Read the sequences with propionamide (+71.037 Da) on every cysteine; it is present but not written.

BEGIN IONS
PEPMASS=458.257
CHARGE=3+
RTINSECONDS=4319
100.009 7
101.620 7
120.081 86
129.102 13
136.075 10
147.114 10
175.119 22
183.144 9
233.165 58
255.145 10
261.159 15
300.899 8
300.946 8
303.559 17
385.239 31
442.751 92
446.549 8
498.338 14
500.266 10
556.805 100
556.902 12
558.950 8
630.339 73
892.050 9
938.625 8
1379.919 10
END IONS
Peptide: LFLDDRDLLPR
Probability: 99%
Alternative assignments: none close
Elemental formula: C62H101N17O18
Matched intensity: 78%
Backbone bonds with an ion: 7 of 10
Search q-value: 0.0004
Measured neutral mass: 1371.749 Da
Order not shown by the fragments: R6-D7, L8-P10
Marked peaks: 120.081 = immonium F | 175.119 = y1 | 233.165 = a2 | 255.145 = y2-NH3 | 261.159 = b2 | 385.239 = y6(2+) | 442.751 = y7(2+) | 498.338 = y4 | 500.266 = y8(2+) | 556.805 = y9(2+) | 630.339 = y10(2+)

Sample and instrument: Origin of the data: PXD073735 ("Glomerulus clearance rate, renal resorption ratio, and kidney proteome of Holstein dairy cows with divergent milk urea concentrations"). The specimen is from Bos taurus. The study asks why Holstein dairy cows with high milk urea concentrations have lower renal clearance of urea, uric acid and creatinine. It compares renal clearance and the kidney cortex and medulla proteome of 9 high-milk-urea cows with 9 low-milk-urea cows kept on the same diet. Experimental condition: strain: German Holstein; material: kidney cortex and medulla; medium: total mixed ration, 15% crude protein. Proteolysis: trypsin. Tandem mass spectra were obtained on Q Exactive HF.